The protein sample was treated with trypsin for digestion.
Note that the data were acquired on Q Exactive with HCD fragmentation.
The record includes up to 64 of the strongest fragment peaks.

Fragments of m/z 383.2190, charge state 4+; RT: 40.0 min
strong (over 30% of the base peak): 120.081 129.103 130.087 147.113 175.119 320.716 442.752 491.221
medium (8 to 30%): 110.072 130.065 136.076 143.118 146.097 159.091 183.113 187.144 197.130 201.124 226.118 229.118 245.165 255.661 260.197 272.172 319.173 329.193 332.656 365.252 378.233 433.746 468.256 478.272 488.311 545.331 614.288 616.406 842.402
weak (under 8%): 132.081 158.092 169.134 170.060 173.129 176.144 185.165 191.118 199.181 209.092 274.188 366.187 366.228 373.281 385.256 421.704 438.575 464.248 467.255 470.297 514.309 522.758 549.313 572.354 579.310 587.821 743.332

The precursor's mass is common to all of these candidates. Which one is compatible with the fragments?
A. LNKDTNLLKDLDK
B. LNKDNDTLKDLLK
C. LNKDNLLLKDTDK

LNKDNDTLKDLLK, candidate B. b and y ions with a match: 2 for A, 8 for B and 2 for C.

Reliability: 99%
Fragment assignments:
y(1)-H2O: 129.103
y(1)-NH3: 130.087
y(1): 147.113
y(3)++: 187.144
y(2): 260.197
y(6)++: 365.252
y(3): 373.281
y(4)-H2O: 470.297
y(4): 488.311
y(10)-NH3++: 579.310
y(10)++: 587.821
y(5): 616.406